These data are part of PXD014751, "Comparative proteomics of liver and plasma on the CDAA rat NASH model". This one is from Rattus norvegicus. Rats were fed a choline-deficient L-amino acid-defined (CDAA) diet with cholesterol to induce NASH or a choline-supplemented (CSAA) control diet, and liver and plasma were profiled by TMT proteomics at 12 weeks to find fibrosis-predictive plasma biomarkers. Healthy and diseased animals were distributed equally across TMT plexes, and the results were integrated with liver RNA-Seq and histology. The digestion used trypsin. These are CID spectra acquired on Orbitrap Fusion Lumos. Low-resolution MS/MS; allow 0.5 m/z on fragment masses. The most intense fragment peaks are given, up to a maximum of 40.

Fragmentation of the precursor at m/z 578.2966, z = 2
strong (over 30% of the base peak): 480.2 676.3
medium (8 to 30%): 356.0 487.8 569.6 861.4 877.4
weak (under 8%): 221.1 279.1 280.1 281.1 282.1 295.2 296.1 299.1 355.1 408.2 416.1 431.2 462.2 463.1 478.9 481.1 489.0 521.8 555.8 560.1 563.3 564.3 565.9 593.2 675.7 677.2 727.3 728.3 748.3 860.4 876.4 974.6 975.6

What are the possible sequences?
1. [TMT6plex]-EGFIPSNY (confident)

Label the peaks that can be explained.
676.3 b4; 480.2 y4; 569.6 precursor-18^2+; 974.6 b7; 677.2 b4 M+1; 279.1 y2-17; 563.3 b3; 860.4 b6; 463.1 y4-17; 296.1 y2; 481.1 y4 M+1; 462.2 y4-18; 564.3 b3 M+1

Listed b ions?
b3, b4, b6 and b7.

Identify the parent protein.
Tyrosine-protein kinase Lyn (Lyn, Q07014), residues 110 to 117.